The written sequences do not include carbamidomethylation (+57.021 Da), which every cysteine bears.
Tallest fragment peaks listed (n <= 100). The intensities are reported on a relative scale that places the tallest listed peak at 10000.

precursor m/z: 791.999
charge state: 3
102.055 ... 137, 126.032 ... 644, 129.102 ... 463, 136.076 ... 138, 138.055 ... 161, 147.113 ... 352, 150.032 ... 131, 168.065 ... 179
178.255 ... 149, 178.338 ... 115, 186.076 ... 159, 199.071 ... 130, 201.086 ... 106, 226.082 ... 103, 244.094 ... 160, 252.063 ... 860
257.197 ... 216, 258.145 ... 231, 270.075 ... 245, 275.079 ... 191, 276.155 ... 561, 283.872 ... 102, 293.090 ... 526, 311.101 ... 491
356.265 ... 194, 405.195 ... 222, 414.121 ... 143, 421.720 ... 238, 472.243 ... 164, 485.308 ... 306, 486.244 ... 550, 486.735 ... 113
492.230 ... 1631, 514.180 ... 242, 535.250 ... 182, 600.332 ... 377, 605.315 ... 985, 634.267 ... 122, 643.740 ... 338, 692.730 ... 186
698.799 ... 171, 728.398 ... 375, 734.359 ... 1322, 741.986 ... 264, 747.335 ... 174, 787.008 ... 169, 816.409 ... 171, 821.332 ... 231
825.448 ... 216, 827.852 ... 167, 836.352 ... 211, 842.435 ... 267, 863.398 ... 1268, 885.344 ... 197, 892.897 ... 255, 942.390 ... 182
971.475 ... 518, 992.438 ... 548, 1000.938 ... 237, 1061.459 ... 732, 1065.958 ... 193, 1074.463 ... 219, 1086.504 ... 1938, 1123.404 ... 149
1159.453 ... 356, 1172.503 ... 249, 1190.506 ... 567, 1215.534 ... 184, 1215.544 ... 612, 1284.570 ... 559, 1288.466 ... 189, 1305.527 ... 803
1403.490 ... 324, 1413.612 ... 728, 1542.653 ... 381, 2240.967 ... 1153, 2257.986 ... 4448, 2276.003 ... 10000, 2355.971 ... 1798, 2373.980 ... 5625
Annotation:
m/z 147.113: y(1)
m/z 276.155: y(2)
m/z 405.195: y(3)
m/z 492.230: y(4)
m/z 605.315: y(5)
m/z 734.359: y(6)
m/z 863.398: y(7)
m/z 992.438: y(8)
m/z 1159.453: y(9)
m/z 1288.466: y(10)
m/z 1403.490: y(11)
m/z 257.197: b(2)
m/z 129.102: b(2)++
m/z 356.265: b(3)
m/z 485.308: b(4)
m/z 600.332: b(5)
m/z 728.398: b(6)
m/z 842.435: b(7)
m/z 421.720: b(7)++
m/z 971.475: b(8)
m/z 486.244: b(8)++
m/z 1086.504: b(9)
m/z 1215.544: b(10)
m/z 885.344: b(14)++
m/z 258.145: y(2)-H2O
m/z 1061.459: y(9)-H3PO4
m/z 1190.506: y(10)-H3PO4
m/z 1305.527: y(11)-H3PO4
m/z 1074.463: y(18)-H3PO4++
m/z 535.250: b(9)-NH3++
m/z 1284.570: b(11)-H3PO4
m/z 1413.612: b(12)-H3PO4
m/z 1542.653: b(13)-H3PO4
m/z 836.352: b(14)-H3PO4++
m/z 892.897: b(15)-H3PO4++
m/z 1000.938: b(17)-H3PO4++
m/z 2373.980: parent
m/z 472.243: int KVED
m/z 102.055: Imm-E
Assignment: KKVEDQNEDES[Phospho]EEELSEEK (confidence 99%)
Chemical formula: C92H149N24O47P
Backbone bonds with an ion: 17 of 18
Protein match: TLC domain-containing protein (A0A913WYS6)
Observed mass: 2372.975 Da

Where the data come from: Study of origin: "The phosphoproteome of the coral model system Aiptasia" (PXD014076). The analysed material came from Exaiptasia diaphana. Sample conditions: material: whole anemones; extract: TiO2 phosphopeptide enrichment after high pH fractionation. Digestion of the proteins employed trypsin. Peaks come from MaxQuant's processed lists, in which most multiply charged fragments are given as 1+.